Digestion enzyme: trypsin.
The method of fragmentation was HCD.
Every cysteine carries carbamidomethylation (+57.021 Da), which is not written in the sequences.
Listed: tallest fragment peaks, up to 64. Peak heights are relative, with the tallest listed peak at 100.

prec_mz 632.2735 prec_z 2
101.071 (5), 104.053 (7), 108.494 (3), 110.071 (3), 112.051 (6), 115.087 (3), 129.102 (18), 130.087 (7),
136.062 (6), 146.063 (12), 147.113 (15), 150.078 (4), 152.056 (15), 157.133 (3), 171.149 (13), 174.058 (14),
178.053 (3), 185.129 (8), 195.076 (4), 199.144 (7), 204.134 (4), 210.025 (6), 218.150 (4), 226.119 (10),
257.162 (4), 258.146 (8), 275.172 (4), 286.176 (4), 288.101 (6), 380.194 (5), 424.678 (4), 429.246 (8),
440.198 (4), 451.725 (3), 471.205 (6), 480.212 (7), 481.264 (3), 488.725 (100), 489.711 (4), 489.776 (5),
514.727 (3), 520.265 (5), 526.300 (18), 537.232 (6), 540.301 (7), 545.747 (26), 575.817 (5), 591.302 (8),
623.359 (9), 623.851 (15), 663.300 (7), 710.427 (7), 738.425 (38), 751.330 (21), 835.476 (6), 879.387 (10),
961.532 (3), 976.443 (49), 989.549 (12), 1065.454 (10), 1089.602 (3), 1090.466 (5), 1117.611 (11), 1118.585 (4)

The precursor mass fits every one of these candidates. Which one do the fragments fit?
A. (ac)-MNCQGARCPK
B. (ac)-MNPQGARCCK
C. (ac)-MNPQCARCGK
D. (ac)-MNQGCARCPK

C

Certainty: near certain
Interpreted peaks: y1 = 147.113, y2 = 204.134, y4 = 520.265, y5 = 591.302, y6 = 751.330, y7 = 879.387, y7^2 = 440.198, y8 = 976.443, y8^2 = 488.725, y9^2 = 545.747, b1 = 174.058, b2 = 288.101, y1-H2O = 129.102, y1-NH3 = 130.087, y8-NH3^2 = 480.212, y9-NH3^2 = 537.232, a1 = 146.063, int(PQ) = 226.119, Q immonium = 101.071, M immonium = 104.053